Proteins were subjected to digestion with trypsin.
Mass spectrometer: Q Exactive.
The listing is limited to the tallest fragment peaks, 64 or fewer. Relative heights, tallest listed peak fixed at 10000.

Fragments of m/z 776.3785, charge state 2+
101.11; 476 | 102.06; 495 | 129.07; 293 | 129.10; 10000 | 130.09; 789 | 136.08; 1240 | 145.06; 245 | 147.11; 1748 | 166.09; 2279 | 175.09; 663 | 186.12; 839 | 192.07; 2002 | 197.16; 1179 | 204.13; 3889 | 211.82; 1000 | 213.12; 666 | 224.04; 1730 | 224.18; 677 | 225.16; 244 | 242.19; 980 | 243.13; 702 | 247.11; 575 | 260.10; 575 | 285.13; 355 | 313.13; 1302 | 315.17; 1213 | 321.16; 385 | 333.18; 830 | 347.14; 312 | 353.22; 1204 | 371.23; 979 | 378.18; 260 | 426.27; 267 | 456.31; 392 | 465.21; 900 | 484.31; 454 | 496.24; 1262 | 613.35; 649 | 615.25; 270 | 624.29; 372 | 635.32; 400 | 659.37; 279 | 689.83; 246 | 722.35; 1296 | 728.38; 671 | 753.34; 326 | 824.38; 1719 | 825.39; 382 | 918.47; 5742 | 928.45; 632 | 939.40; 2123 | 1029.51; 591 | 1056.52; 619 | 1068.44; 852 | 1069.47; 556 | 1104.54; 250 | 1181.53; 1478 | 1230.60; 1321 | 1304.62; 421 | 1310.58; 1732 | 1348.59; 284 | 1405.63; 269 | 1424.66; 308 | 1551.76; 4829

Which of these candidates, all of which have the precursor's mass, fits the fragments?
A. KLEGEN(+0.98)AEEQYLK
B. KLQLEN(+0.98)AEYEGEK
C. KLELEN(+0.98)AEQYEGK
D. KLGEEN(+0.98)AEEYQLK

Pick C, KLELEN(+0.98)AEQYEGK. How many b and y ions does each candidate match? 6 for A, 5 for B, 19 for C and 4 for D.

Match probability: 99%
Assigned peaks: y1 at 147.11; y2 at 204.13; y3 at 333.18; y4 at 496.24; y5 at 624.29; y6 at 753.34; y7 at 824.38; y8 at 939.40; y9 at 1068.44; y10 at 1181.53; y11 at 1310.58; b2 at 242.19; b3 at 371.23; b4 at 484.31; b5 at 613.35; b6 at 728.38; b8 at 928.45; b9 at 1056.52; b12 at 1405.63; y1-H2O at 129.10; y1-NH3 at 130.09; y2-H2O at 186.12; y3-H2O at 315.17; b2-H2O at 224.18; b2-NH3 at 225.16; b3-H2O at 353.22; a1 at 101.11; a4 at 456.31; parent at 1551.76; E immonium at 102.06; Y immonium at 136.08